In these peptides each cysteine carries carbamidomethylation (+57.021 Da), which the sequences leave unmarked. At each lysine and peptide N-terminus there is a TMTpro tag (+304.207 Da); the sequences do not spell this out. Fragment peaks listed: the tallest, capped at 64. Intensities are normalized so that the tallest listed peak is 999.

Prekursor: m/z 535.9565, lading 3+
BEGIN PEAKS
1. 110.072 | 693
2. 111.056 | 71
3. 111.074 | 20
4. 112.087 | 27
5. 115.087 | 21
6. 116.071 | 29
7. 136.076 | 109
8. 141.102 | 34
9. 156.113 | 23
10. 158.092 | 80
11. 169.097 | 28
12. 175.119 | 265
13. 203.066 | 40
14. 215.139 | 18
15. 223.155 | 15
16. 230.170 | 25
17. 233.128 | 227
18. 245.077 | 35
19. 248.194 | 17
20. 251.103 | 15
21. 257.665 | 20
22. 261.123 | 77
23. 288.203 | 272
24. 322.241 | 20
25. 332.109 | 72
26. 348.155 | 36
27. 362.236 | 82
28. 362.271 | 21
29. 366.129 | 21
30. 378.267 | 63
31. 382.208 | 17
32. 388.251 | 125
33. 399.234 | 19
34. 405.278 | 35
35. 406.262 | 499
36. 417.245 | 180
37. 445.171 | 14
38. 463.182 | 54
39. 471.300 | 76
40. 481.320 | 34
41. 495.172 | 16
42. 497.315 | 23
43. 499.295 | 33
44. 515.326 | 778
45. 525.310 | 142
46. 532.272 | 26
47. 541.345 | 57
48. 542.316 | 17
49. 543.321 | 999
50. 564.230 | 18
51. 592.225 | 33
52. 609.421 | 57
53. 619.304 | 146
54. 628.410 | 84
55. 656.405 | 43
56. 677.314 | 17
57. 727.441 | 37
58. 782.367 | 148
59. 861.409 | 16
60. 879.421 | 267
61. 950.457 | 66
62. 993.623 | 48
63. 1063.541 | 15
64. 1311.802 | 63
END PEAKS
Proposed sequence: THLAPYSDELR - 0.99
Modifications: only the fixed ones
Calculated mass: 1604.8483 Da
Error: -0.4 ppm
Share of listed intensity explained: 85%
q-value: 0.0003
Source protein: Apolipoprotein A-I (APOA1, P02647)
Residues: 185-195
Species: Homo sapiens
Precursor neutral mass: 1604.848 Da
Fragment matches:
- 110.072: imm(H)
- 111.074: imm(H) M+1
- 112.087: imm(R-NH3)
- 136.076: imm(Y)
- 141.102: internal-AP-CO
- 158.092: y1-NH3
- 169.097: internal-AP
- 175.119: y1
- 203.066: internal-SD
- 233.128: internal-PY-CO
- 245.077: internal-DE
- 251.103: internal-YS
- 261.123: internal-PY
- 288.203: y2
- 332.109: internal-SDE
- 348.155: internal-PYS
- 366.129: internal-YSD
- 378.267: a1
- 399.234: y3-H2O
- 406.262: b1
- 417.245: y3
- 463.182: internal-PYSD
- 495.172: internal-YSDE
- 515.326: a2
- 525.310: b2-H2O
- 532.272: y4
- 543.321: b2
- 592.225: internal-PYSDE
- 619.304: y5
- 628.410: a3
- 656.405: b3
- 727.441: b4
- 782.367: y6
- 861.409: y7-H2O
- 879.421: y7
- 950.457: y8
- 1063.541: y9

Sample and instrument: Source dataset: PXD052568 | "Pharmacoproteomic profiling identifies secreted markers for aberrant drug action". The biological material was derived from Homo sapiens. The peptides come from proteins digested with trypsin.